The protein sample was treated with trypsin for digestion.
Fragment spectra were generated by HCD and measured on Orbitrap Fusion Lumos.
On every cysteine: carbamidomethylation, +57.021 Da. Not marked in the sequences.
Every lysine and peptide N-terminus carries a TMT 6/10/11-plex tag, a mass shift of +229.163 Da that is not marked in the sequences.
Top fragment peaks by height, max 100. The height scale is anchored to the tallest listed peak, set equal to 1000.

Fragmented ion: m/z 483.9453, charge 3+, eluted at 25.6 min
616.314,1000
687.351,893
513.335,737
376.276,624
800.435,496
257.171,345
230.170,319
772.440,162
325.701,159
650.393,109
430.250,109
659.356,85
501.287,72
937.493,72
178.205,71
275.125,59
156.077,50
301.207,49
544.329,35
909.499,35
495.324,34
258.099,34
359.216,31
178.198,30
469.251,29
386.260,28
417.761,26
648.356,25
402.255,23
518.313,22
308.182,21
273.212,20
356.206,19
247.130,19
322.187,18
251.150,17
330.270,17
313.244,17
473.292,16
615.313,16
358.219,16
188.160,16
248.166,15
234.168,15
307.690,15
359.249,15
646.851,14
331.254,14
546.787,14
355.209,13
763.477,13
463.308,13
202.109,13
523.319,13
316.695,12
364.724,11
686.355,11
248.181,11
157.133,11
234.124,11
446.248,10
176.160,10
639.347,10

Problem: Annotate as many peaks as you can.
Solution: 376.276: y1 | 513.335: y2 | 257.171: y2^2 | 650.393: y3 | 325.701: y3^2 | 763.477: y4 | 417.761: y5^2 | 301.207: b1 | 430.250: b2 | 501.287: b3 | 616.314: b4 | 687.351: b5 | 800.435: b6 | 937.493: b7 | 469.251: b7^2 | 359.249: y1-NH3 | 495.324: y2-H2O | 273.212: a1 | 402.255: a2 | 473.292: a3 | 659.356: a5 | 772.440: a6 | 909.499: a7 | 247.130: internal HH-CO | 251.150: internal LH | 275.125: internal HH | 322.187: internal ALH | 230.170: cleaved tag

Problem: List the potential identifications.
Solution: AEADALHHK
Confidence in the match: confident